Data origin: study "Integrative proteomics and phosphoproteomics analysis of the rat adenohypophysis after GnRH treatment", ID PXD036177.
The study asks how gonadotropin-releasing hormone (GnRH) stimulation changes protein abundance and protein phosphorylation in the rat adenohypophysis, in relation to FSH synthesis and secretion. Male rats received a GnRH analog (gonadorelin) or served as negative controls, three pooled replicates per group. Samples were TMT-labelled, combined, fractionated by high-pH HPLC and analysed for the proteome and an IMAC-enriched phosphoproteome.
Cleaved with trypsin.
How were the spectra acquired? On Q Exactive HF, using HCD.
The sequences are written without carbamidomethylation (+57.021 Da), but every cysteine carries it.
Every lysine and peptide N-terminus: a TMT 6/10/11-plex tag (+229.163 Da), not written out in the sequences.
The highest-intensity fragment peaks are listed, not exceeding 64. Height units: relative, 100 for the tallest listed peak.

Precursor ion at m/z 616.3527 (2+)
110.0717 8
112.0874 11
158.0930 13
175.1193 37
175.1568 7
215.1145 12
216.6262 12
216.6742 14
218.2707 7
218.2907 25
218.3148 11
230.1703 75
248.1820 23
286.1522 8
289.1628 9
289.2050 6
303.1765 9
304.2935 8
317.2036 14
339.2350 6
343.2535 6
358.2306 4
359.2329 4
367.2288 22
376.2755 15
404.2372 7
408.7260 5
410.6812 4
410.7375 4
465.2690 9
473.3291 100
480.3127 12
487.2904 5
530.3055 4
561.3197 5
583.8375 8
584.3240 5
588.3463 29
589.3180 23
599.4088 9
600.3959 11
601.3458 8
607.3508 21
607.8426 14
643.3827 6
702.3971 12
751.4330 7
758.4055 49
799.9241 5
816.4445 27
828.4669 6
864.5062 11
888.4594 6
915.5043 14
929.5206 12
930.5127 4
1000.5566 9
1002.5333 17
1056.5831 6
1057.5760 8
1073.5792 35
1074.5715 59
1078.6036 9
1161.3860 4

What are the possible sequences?
SSGQLNLAGR
How sure: confident

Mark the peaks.
immonium R-NH3 (112.0874), y1-NH3 (158.0930), y1 (175.1193), y2-NH3 (215.1145), whole tag (230.1703), y3-NH3 (286.1522), a1 (289.2050), y3 (303.1765), b1 (317.2036), b2 (404.2372), y5 (530.3055), a4 (561.3197), b4 (589.3180), precursor-H2O^2 (607.3508), precursor-NH3^2 (607.8426), y6 (643.3827), b5 (702.3971), b6 (816.4445), y8 (828.4669), y9 (915.5043), b7 (929.5206), b8 (1000.5566), b9 (1057.5760)

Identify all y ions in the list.
y1, y3, y5, y6, y8 and y9.

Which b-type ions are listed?
b1, b2, b4, b5, b6, b7, b8 and b9.